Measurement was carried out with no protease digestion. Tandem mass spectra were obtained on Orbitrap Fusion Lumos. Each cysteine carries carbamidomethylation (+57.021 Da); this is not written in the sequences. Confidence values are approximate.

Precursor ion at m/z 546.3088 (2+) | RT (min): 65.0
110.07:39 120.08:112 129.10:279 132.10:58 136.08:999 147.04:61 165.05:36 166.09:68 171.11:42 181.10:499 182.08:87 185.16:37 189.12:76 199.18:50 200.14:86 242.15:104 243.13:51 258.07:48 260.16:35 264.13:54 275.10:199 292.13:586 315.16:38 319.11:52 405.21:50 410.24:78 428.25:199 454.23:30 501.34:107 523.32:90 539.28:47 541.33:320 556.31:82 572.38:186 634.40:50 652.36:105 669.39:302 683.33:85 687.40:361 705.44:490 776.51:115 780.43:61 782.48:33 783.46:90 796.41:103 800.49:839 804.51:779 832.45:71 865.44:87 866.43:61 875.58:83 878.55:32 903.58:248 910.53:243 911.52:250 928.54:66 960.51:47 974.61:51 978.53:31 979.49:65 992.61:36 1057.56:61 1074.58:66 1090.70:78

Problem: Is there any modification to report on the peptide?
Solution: No reportable modification.

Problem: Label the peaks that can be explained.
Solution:
y1 +L: 132.10
y2 +Q: 260.16
y4 +KL: 501.34
y5 +A: 572.38
y6 +D: 687.40
y7 +L: 800.49
y8 +Q: 928.54
b2 +YQ: 292.13
b3 +L: 405.21
b7: 832.45
b8 +Q: 960.51
y2-H2O: 242.15
y2-NH3: 243.13
y6-H2O: 669.39
y7-H2O: 782.48
y7-NH3: 783.46
y8-H2O: 910.53
y8-NH3: 911.52
b2-NH3: 275.10
a2: 264.13
int(AK): 200.14
int(DAK): 315.16
int(LDAK): 428.25
Y immonium: 136.08

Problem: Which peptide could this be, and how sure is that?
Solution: YQLDAKLQL, probability 99%

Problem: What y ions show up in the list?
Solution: y1, y2, y4, y5, y6, y7 and y8.

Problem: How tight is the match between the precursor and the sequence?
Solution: The mass error is +0.7 ppm, as the calculated m/z is 546.3084.

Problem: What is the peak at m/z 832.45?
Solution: The peak at m/z 832.45 is b7: the first 7 residues (YQLDAKL), charge 1+.